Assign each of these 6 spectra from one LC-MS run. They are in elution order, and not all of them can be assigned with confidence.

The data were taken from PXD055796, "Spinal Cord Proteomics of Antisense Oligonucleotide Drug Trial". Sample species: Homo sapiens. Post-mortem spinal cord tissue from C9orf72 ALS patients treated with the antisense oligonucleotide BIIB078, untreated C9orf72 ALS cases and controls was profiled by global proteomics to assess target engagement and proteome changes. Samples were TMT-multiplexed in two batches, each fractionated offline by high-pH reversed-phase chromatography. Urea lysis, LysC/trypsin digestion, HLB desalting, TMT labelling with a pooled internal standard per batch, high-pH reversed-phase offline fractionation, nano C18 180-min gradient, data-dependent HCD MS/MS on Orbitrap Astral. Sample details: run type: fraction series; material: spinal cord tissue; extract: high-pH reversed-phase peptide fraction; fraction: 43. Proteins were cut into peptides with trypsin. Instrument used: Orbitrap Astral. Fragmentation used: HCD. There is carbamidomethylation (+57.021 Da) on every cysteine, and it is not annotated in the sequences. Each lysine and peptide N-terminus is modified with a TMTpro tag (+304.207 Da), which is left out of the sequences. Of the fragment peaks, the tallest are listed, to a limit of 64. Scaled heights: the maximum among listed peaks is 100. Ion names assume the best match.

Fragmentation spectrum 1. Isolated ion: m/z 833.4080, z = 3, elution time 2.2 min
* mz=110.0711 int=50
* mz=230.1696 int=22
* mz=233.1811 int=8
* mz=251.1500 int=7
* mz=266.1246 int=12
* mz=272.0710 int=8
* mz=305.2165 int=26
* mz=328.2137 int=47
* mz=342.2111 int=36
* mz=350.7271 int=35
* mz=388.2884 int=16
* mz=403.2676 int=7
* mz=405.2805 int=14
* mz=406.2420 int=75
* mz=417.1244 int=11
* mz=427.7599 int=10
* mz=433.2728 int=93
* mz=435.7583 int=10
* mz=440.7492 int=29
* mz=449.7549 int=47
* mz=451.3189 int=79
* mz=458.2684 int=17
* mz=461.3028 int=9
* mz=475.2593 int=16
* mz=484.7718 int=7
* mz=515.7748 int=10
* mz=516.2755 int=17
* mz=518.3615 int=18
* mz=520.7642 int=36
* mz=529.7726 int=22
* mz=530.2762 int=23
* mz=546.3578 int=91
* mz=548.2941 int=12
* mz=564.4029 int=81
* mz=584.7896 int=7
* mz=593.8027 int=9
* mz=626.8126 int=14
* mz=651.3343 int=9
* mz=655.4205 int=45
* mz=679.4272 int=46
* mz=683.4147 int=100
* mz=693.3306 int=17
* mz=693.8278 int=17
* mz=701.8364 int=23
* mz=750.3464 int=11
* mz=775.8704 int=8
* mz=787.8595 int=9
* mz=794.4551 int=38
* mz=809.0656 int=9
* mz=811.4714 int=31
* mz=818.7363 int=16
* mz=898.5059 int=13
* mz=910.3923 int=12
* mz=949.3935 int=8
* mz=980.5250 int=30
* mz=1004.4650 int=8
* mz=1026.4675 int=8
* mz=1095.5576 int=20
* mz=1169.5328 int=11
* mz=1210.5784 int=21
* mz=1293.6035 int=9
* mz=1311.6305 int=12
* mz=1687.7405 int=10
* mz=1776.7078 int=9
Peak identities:
Imm-H	110.0711
internal LH	251.1500
internal HQ	266.1246
whole tag	305.2165
b3++	342.2111
a1+	405.2805
b4++	406.2420
internal DDGE	417.1244
b1+	433.2728
b5-H2O++	440.7492
b5++	449.7549
y1+	451.3189
a2+	518.3615
b6-H2O++	520.7642
b6++	529.7726
b6++ isotope	530.2762
b2+	546.3578
y2+	564.4029
b7-H2O++	584.7896
b7++	593.8027
a3+	655.4205
y3+	679.4272
b3+	683.4147
b9-NH3++	693.3306
b9-NH3++ isotope	693.8278
b9++	701.8364
b10-H2O++	750.3464
b11++	787.8595
y4+	794.4551
b4+	811.4714
b5+	898.5059
y6+	980.5250
y7+	1095.5576
y8+	1210.5784
y9-H2O+	1293.6035
y9+	1311.6305
Sequences that fit: {"QLHQSCQTDDGEDDLK as its M+1 isotope": "99%"}
Modifications: only the fixed ones

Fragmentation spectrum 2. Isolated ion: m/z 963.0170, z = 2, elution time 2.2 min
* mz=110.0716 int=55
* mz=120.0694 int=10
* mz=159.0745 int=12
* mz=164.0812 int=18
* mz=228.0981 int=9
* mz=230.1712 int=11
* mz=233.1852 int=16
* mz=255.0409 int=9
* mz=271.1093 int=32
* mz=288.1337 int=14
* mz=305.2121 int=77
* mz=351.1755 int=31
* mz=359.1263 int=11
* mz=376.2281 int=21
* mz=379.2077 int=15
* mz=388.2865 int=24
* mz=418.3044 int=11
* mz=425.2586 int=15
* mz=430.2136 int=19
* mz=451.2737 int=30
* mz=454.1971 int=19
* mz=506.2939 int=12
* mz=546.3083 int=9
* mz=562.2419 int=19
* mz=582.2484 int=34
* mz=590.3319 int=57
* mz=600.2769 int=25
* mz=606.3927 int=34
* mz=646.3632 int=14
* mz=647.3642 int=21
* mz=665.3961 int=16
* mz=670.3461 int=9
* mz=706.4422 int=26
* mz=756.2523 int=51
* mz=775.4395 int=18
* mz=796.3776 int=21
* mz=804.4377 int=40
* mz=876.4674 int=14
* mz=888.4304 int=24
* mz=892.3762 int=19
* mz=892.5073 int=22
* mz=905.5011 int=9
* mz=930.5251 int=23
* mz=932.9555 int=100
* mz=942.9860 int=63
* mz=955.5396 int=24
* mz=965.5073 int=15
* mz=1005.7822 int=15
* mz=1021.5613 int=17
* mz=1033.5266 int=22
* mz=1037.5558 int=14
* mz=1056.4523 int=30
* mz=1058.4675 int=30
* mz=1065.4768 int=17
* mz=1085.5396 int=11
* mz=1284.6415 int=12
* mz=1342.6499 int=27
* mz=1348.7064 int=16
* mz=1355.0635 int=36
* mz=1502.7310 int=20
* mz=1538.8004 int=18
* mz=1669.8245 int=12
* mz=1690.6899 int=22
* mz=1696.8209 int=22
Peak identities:
b4+	647.3642
y4+	706.4422
y5-NH3+	804.4377
y6+	892.5073
y11+	1348.7064
Sequences that fit: {"EAAAQEAGADTPGK as its M+1 isotope": "60%"}

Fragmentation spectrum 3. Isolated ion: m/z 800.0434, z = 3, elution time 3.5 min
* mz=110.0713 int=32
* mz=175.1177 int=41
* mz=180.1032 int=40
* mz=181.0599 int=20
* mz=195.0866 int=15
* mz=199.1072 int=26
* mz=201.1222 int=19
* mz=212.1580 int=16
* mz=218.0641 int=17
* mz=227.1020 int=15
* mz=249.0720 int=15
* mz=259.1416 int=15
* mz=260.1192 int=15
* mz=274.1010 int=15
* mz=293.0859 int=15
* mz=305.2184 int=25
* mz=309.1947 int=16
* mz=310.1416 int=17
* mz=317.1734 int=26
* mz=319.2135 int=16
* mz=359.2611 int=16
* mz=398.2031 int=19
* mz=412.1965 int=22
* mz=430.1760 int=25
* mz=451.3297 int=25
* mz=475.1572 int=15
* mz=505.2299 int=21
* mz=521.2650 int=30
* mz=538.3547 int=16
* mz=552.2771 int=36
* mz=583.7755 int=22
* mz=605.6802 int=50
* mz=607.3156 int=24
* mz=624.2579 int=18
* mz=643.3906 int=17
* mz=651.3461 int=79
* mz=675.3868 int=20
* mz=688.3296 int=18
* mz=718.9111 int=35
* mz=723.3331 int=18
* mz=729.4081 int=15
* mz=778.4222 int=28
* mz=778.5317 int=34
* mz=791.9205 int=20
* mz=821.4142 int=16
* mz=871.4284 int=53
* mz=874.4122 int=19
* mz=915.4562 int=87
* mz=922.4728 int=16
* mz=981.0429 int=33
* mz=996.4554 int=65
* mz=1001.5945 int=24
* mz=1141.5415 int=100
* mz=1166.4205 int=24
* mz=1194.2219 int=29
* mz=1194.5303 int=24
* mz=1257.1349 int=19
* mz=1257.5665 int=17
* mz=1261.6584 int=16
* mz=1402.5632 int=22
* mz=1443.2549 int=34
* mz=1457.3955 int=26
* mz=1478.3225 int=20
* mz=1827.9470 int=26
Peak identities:
y1+	175.1177
b2+	552.2771
b3+	651.3461
y8+	915.4562
b7+	996.4554
y10+	1141.5415
Sequences that fit: {"CSVCGGAIM(+15.99)PEPGQEETVR as its M+1 isotope": "70%"}

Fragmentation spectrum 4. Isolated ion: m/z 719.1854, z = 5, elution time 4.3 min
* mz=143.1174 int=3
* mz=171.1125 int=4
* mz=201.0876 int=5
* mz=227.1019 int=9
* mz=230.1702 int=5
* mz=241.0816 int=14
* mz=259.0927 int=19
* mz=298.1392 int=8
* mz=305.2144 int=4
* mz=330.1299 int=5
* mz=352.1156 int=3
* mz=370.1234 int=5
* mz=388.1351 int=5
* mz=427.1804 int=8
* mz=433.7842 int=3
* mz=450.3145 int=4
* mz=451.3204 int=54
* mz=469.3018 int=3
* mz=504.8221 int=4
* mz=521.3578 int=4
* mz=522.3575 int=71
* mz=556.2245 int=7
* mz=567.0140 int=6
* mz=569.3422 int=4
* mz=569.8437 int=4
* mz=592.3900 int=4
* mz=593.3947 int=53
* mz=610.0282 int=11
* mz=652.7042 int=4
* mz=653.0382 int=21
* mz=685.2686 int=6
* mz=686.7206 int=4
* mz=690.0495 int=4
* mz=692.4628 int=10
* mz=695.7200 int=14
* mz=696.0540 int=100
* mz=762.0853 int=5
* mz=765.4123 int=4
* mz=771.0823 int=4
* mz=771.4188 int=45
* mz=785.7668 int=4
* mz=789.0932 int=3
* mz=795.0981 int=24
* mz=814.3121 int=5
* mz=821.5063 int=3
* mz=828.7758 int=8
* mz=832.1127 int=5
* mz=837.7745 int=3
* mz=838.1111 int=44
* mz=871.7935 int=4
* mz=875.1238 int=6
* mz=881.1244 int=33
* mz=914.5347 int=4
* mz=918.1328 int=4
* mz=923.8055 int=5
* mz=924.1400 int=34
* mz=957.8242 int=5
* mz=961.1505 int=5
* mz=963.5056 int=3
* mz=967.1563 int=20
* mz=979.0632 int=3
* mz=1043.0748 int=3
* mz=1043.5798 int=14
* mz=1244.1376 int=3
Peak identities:
internal VA-CO	143.1174
internal VA	171.1125
internal EA	201.0876
internal EP	227.1019
internal EE-H2O	241.0816
internal EE	259.0927
internal PEA	298.1392
whole tag	305.2144
internal AEE	330.1299
internal EEE-H2O	370.1234
internal EEE	388.1351
internal EPEA	427.1804
b2++	433.7842
y1+	451.3204
b3++	469.3018
b4++	504.8221
y2+	522.3575
internal PEAEE	556.2245
b7+++	567.0140
b5++	569.3422
b5++ isotope	569.8437
y3+	593.3947
b8+++	610.0282
b9+++	653.0382
internal PEAEEE	685.2686
y4+	692.4628
b10+++	696.0540
b12+++	771.4188
b13+++	795.0981
y5+	821.5063
b14+++	838.1111
b15+++	881.1244
b8++	914.5347
b16+++	924.1400
b17+++	967.1563
b9++	979.0632
b10++	1043.5798
Sequences that fit: {"KEAAEEKEEEPEAEEEEVAAK as its M+1 isotope": "99%"}
Modifications: only the fixed ones

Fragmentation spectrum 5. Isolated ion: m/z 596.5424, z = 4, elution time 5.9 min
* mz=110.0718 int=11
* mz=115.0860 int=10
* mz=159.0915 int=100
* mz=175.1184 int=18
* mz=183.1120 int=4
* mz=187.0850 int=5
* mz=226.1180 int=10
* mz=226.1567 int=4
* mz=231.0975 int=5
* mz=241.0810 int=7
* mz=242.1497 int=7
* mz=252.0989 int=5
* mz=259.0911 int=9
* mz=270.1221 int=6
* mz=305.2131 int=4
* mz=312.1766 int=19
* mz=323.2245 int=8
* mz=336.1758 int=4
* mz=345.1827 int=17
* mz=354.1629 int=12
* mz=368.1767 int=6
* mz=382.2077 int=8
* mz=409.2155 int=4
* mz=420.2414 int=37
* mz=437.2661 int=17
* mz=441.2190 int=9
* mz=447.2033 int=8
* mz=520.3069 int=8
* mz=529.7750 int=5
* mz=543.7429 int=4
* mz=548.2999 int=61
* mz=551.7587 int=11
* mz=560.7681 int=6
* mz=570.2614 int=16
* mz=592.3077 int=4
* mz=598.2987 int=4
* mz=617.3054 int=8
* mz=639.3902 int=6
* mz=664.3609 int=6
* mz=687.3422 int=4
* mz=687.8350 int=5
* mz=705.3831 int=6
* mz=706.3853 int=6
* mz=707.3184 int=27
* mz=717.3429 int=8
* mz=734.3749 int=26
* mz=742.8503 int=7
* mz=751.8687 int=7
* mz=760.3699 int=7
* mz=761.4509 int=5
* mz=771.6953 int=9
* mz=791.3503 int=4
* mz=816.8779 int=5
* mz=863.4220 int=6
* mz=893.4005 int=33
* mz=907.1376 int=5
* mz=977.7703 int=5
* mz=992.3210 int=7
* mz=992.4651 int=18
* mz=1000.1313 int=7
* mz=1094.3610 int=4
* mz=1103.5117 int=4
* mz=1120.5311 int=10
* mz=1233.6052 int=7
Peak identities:
Imm-H	110.0718
Imm-W	159.0915
y1+	175.1184
internal EE-CO	231.0975
internal EE-H2O	241.0810
internal IQ	242.1497
internal EE	259.0911
whole tag	305.2131
y2+	312.1766
y5++	354.1629
b1+	420.2414
y3+	441.2190
y6++	447.2033
a2+	520.3069
b2+	548.2999
y8-H2O++	551.7587
y8++	560.7681
y4+	570.2614
y9++	617.3054
a3+	706.3853
y5+	707.3184
b3-NH3+	717.3429
b3+	734.3749
b4+	863.4220
y6+	893.4005
b5+	992.4651
y8-NH3+	1103.5117
y8+	1120.5311
y9+	1233.6052
Sequences that fit: {"DQWEERIQVWHEEHR as its M+2 isotope": "60%", "DQWEERIQ(+0.98)VWHEEHR as its M+1 isotope": "30%"}
A deamidated peptide is hard to tell from a heavier isotope of the unmodified one.

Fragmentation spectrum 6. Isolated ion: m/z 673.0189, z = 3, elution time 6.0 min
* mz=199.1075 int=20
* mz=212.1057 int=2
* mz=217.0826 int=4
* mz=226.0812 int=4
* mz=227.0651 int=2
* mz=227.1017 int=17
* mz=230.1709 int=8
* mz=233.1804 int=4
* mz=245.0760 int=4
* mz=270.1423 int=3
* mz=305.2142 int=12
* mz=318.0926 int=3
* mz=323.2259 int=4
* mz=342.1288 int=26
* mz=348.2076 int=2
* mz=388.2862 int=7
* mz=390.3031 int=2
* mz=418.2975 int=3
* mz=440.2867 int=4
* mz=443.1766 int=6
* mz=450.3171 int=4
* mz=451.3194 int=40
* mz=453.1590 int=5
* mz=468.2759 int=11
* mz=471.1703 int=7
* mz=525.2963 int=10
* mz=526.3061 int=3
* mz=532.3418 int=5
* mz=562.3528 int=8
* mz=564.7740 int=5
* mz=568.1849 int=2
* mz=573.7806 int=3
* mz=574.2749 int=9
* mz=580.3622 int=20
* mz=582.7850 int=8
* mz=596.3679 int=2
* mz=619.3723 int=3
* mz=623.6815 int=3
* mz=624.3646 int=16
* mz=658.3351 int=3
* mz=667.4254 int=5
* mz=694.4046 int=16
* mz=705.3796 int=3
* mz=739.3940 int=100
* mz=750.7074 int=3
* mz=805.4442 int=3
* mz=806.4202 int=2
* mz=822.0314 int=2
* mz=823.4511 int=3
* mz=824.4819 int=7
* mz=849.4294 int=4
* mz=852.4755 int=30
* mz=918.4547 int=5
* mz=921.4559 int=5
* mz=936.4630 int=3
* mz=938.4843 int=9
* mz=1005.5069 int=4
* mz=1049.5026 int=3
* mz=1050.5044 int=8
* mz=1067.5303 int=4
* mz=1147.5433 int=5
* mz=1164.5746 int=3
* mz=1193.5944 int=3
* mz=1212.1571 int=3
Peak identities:
internal PE-CO	199.1075
internal ED-CO	217.0826
internal ED-H2O	227.0651
internal PE	227.1017
internal ED	245.0760
whole tag	305.2142
internal PED	342.1288
a1+	440.2867
y1+	451.3194
b1+	468.2759
internal PEDE	471.1703
b2+	525.2963
y2-H2O+	562.3528
y7-H2O++	573.7806
y7-NH3++	574.2749
y2+	580.3622
y7++	582.7850
a3+	596.3679
b3+	624.3646
y3+	694.4046
b4+	739.3940
y4-H2O+	805.4442
y4-NH3+	806.4202
y4+	823.4511
a5+	824.4819
b5+	852.4755
y5-NH3+	921.4559
y5+	938.4843
y6-H2O+	1049.5026
y6-NH3+	1050.5044
y6+	1067.5303
y7-NH3+	1147.5433
y7+	1164.5746
b8+	1193.5944
Sequences that fit: {"YGVDIPEDENEK as its M+1 isotope": "99%"}
Modifications: only the fixed ones